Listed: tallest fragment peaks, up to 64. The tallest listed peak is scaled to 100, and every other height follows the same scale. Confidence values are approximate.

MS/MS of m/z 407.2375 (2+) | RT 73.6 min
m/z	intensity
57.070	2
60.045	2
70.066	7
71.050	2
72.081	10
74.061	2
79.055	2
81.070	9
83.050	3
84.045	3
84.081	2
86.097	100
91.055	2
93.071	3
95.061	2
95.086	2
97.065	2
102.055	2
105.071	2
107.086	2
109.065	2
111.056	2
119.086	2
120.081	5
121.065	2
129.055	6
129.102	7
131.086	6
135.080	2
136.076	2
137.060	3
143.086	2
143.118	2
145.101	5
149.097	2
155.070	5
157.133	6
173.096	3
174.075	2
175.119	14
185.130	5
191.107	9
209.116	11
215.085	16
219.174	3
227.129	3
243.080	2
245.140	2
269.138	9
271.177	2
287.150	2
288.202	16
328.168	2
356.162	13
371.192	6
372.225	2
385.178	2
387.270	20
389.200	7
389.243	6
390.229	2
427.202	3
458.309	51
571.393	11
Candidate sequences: {"C[+39.9949]VIAVIR": "65%"}
Measured neutral mass: 812.460 Da
Peaks accounted for: immonium L/I 86.097 | y(4) 458.309 | y(3) 387.270 | a(2) 215.085 | y(2) 288.202 | y(1) 175.119 | b(3) 356.162 | y(5) 571.393 | immonium V 72.081 | int(IA-CO) 157.133 | int(IA) 185.130 | b(4) 427.202 | a(3) 328.168 | b(2) 243.080 | y(2)-NH3 271.177

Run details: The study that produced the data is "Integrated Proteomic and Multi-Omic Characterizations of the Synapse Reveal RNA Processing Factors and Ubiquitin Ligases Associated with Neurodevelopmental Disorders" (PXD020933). Organisms in this study: Homo sapiens and Mus musculus. Digestion protease: trypsin. Setup: Q Exactive, HCD.